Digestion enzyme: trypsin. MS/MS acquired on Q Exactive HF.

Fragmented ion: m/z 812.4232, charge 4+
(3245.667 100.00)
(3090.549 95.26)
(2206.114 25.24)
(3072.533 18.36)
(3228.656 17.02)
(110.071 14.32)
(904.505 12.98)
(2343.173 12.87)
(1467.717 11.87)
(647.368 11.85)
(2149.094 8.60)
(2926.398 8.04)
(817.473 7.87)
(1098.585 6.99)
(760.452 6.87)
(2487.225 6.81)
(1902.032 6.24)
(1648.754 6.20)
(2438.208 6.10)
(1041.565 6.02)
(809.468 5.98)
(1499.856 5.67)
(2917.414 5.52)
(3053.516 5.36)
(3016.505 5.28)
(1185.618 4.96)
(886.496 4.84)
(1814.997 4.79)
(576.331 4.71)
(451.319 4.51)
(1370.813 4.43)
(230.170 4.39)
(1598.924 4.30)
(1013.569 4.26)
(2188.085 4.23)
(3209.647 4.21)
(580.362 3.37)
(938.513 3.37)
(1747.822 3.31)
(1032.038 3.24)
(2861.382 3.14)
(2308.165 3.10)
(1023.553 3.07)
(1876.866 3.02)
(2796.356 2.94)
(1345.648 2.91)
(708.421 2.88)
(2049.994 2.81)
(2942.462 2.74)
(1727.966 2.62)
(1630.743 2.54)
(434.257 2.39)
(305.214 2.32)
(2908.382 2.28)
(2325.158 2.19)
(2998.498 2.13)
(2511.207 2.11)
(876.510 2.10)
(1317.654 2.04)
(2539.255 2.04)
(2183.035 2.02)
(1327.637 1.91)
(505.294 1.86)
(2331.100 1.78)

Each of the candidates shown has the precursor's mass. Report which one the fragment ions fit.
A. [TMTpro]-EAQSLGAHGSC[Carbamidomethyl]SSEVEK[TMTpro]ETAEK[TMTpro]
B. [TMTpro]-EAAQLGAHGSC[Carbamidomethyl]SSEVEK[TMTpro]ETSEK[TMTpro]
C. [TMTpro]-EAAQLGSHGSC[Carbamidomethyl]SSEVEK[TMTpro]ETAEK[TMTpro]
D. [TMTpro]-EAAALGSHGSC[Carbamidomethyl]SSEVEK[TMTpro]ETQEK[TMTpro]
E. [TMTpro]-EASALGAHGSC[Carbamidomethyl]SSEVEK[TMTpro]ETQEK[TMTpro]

[TMTpro]-EAAALGSHGSC[Carbamidomethyl]SSEVEK[TMTpro]ETQEK[TMTpro], choice D. Matches among the b and y ions: 7 for A, 7 for B, 9 for C, 32 for D and 27 for E.

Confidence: very high
Fragment assignments: 451.32 y1 | 580.36 y2 | 708.42 y3 | 809.47 y4 | 938.51 y5 | 1370.81 y6 | 1499.86 y7 | 1598.92 y8 | 1727.97 y9 | 1815.00 y10 | 1902.03 y11 | 2149.09 y13 | 2206.11 y14 | 2343.17 y15 | 2487.23 y17 | 434.26 b1 | 505.29 b2 | 576.33 b3 | 647.37 b4 | 760.45 b5 | 817.47 b6 | 904.51 b7 | 1041.57 b8 | 1098.59 b9 | 1185.62 b10 | 1345.65 b11 | 1648.75 b14 | 1747.82 b15 | 1876.87 b16 | 2438.21 b18 | 2539.26 b19 | 2796.36 b21 | 2188.09 y14-H2O | 2325.16 y15-H2O | 886.50 b7-H2O | 1023.55 b8-H2O | 1327.64 b11-H2O | 1630.74 b14-H2O | 876.51 a7 | 1013.57 a8 | 1317.65 a11 | 110.07 imm(H) | 305.21 cleaved tag